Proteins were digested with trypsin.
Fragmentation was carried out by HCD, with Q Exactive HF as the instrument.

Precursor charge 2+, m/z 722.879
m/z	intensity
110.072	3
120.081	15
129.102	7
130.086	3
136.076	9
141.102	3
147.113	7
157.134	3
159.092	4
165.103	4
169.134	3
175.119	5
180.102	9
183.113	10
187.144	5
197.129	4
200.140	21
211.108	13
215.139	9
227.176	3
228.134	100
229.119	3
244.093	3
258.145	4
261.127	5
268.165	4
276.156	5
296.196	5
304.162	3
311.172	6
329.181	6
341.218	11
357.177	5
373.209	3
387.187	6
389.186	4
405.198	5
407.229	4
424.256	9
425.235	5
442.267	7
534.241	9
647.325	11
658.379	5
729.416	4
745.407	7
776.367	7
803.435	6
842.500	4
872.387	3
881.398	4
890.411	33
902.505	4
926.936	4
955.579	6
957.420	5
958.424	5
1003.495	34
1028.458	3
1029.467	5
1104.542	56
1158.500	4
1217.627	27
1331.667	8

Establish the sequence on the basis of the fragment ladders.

The neutral mass calculated from the precursor m/z 722.879 and charge 2+ is 1443.743 Da.

y ladder as read from the C-terminus, with water plus a proton (19.018) as the base:
y1 147.113: +128.095 = K
y2 276.156: +129.043 = E
y3 405.198: +129.042 = E
y4 534.241: +129.043 = E
y5 647.325: +113.084 = L/I
y6 776.367: +129.042 = E
y7 890.411: +114.044 = N
y8 1003.495: +113.084 = L/I
y9 1104.542: +101.047 = T
y10 1217.627: +113.085 = L/I
y11 1331.667: +114.040 = N
Last y ion to whole peptide (MH+): 113.08 = L/I

The b ions, taken from the N-terminus, build up from a proton (1.007):
b2 228.134: +227.127 = a gap consistent with A + R, or L/I + N, or Q + V
b3 341.218: +113.084 = L/I
b4 442.267: +101.049 = T

Peptide matched to the spectrum: INITLNELEEEK, computed mass 1443.746 Da. Caveat: nothing in these steps tells L from I.

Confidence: secure
Ions assigned: 147.11 y1+ +K | 276.16 y2+ +E | 405.20 y3+ +E | 534.24 y4+ +E | 647.33 y5+ +L | 776.37 y6+ +E | 890.41 y7+ +N | 1003.50 y8+ +L | 1104.54 y9+ +T | 1217.63 y10+ +I | 1331.67 y11+ +N | 228.13 b2+ +IN | 341.22 b3+ +I | 442.27 b4+ +T | 129.10 y1-H2O+ | 130.09 y1-NH3+ | 258.15 y2-H2O+ | 387.19 y3-H2O+ | 211.11 b2-NH3+ | 424.26 b4-H2O+ | 425.24 b4-NH3+ | 200.14 a2+ | 187.14 int. IT-CO | 197.13 int. IT-H2O | 215.14 int. IT | 244.09 int. NE | 311.17 int. NIT-H2O | 329.18 int. NIT | 357.18 int. LNE
Probable co-eluting peptide: LM[Oxidation]QVLLAPVVSEK [z=2] - 261.13 b2+ | 389.19 b3+ | 658.38 y6+ | 729.42 y7+ | 842.50 y8+ | 955.58 y9+